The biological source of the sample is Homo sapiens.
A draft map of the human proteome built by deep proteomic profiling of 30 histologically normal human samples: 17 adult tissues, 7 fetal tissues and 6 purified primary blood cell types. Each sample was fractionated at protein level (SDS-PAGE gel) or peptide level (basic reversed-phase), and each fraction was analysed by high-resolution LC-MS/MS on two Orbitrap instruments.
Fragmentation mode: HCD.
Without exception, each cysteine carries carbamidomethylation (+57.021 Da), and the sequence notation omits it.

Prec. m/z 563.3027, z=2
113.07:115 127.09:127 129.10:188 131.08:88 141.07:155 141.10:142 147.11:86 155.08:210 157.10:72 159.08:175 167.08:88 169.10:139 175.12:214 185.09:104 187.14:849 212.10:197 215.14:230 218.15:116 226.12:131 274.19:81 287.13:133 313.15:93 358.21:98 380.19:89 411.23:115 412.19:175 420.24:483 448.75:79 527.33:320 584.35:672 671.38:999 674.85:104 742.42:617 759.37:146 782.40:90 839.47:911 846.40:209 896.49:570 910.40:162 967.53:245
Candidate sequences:
1. GTAGPASGPGVVR [0.99]
Mods: none | Molecular formula: C47H80N16O16 | Calculated mass: 1124.5938 Da | Mass error: -2.6 ppm | Protein match: Telomeric repeat-binding factor 2 (TERF2, Q15554) | Species: Homo sapiens | Neutral mass: 1124.591 Da | Order not shown by the fragments: G1-T2, P9-V11
Peak assignments:
113.07 115 unknown
127.09 127 int. GP-28
129.10 188 int. GV-28
131.08 88 a_2
141.07 155 b_2-18
141.10 142 int. PA-28
147.11 86 unknown
155.08 210 int. GP
157.10 72 int. GV
159.08 175 b_2
167.08 88 unknown
169.10 139 int. PA
175.12 214 y_1
185.09 104 unknown
187.14 849 unknown
212.10 197 b_3-18
215.14 230 unknown
218.15 116 unknown
226.12 131 int. AGP
274.19 81 y_2
287.13 133 b_4
313.15 93 int. GPAS
358.21 98 unknown
380.19 89 unknown
411.23 115 y_9-18^2
412.19 175 unknown
420.24 483 y_9^2
448.75 79 y_10^2
527.33 320 y_5
584.35 672 y_6
671.38 999 y_7
674.85 104 unknown
742.42 617 y_8
759.37 146 unknown
782.40 90 unknown
839.47 911 y_9
846.40 209 unknown
896.49 570 y_10
910.40 162 unknown
967.53 245 y_11